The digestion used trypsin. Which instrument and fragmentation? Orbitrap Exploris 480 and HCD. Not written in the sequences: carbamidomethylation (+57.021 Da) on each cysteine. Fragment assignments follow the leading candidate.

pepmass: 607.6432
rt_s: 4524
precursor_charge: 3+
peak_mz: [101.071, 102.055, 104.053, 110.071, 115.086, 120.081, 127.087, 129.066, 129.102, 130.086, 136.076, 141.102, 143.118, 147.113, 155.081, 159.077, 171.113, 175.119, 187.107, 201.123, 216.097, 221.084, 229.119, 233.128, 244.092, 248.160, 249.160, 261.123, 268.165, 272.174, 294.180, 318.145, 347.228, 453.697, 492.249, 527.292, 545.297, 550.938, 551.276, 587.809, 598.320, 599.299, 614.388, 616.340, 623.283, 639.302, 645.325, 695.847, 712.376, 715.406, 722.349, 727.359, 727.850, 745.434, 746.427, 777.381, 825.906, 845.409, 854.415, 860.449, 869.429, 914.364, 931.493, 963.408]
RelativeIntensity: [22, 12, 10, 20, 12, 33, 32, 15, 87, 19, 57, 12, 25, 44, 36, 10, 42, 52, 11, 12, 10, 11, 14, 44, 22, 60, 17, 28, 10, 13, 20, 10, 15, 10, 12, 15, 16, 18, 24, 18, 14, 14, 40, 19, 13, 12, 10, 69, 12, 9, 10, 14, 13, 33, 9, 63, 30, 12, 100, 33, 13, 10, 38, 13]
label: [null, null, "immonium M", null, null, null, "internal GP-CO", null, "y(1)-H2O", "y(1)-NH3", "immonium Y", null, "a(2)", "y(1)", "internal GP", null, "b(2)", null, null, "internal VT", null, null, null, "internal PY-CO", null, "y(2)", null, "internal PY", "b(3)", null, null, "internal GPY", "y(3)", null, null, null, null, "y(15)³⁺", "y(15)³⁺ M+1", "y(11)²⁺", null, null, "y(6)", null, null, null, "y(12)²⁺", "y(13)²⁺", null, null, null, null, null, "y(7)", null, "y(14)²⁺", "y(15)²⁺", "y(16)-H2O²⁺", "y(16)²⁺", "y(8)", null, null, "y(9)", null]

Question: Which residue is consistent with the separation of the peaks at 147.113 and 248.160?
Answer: The spacing of 101.047 matches threonine (T), whose residue mass is 101.048.

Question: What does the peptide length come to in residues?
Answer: 17 residues.

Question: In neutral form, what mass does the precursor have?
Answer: 1819.908 Da. Working: subtract the proton mass 1.00728 from the m/z, then multiply by 3.

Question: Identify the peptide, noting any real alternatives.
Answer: IGPYTDDKADMGPLVTK
Est. probability: 0.99